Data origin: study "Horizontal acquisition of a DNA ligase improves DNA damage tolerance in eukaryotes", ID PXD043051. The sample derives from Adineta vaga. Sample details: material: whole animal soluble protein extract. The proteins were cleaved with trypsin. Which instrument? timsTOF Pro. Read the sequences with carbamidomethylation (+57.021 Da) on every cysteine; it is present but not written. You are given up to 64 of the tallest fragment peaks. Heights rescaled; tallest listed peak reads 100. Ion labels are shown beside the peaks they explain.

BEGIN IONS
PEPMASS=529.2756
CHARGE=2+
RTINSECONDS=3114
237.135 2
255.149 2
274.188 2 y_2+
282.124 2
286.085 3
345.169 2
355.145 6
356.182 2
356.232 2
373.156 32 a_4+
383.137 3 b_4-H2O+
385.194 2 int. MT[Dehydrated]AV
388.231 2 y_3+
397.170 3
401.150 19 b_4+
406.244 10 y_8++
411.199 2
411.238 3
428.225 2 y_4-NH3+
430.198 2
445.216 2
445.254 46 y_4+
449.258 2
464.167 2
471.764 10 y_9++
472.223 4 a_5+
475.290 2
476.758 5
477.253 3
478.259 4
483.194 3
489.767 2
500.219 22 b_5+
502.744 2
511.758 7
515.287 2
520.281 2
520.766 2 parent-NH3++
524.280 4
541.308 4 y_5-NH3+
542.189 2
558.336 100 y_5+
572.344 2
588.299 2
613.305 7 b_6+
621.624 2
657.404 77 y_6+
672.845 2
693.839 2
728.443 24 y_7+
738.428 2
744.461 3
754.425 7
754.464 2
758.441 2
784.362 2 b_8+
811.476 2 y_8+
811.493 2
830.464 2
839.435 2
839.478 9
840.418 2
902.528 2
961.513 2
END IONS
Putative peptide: DMT[Dehydrated]AVLGNVR, 90%
Error: -1.9 ppm
Precursor neutral mass: 1056.537 Da